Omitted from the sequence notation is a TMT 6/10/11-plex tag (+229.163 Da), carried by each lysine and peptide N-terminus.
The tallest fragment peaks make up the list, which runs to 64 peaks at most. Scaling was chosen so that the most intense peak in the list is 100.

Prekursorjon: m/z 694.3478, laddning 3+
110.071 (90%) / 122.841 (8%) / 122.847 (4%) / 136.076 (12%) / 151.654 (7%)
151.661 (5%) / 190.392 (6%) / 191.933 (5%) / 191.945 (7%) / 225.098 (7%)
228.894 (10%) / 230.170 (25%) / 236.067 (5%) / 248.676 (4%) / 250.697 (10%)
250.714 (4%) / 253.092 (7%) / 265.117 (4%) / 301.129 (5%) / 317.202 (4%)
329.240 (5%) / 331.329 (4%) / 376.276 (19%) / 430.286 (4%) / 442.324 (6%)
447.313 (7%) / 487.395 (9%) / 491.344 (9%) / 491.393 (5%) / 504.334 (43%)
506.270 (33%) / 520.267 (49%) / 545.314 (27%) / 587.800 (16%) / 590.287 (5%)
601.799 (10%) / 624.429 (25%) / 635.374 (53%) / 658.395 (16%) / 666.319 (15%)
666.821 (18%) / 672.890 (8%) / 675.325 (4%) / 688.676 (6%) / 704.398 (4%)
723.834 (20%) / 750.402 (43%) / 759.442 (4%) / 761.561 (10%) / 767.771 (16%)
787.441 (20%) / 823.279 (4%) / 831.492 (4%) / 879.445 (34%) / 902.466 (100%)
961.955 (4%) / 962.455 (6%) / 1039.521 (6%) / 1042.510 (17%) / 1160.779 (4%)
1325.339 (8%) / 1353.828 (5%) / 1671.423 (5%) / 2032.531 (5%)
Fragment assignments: {"110.07": "H immonium", "136.08": "Y immonium", "225.10": "int DH-CO", "230.17": "intact tag", "253.09": "int DH", "301.13": "int HY", "317.20": "b1", "376.28": "y1", "430.29": "b2", "447.31": "y2", "504.33": "y3", "520.27": "b7²⁺", "545.31": "b3", "590.29": "y8²⁺", "601.80": "b8²⁺", "635.37": "y4", "658.40": "b4", "666.32": "b9²⁺", "666.82": "b9²⁺ iso1", "688.68": "precursor-NH3³⁺", "723.83": "b10²⁺", "750.40": "y5", "759.44": "a5", "787.44": "b5", "879.45": "y6", "902.47": "b6", "1039.52": "b7", "1042.51": "y7"}
Top candidate: SIDLEDHYEN[+0.9840]MGAK
Probability: 99%
PTMs: deamidation on N10
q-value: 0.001
Source protein: Chaperonin GroEL (groL, A0AAP8J127)
Residues: 58-71
Species: Lacticaseibacillus rhamnosus
Measured neutral mass: 2080.022 Da

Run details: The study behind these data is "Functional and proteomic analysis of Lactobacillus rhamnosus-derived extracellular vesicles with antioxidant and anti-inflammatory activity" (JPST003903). Source species: Lacticaseibacillus rhamnosus. Vesicles lysed in 8 M urea, reduced with DTT, alkylated with iodoacetamide, trypsin digested, C18 desalted, TMT 6-plex labelled and pooled; nano-LC on PepMap C18 50 cm, 180 min gradient, Orbitrap Exploris 480. Sample conditions: strain: BS-Pro-8 (KCTC 15876BP); material: bacterial vesicles (extracellular vesicles and cell-derived vesicles, pooled); method: TMT 6-plex, nano-LC C18, Orbitrap Exploris 480; tmt channels: extracellular vesicles and cell-derived vesicles. Digestion of the proteins employed trypsin. Fragmentation used: HCD.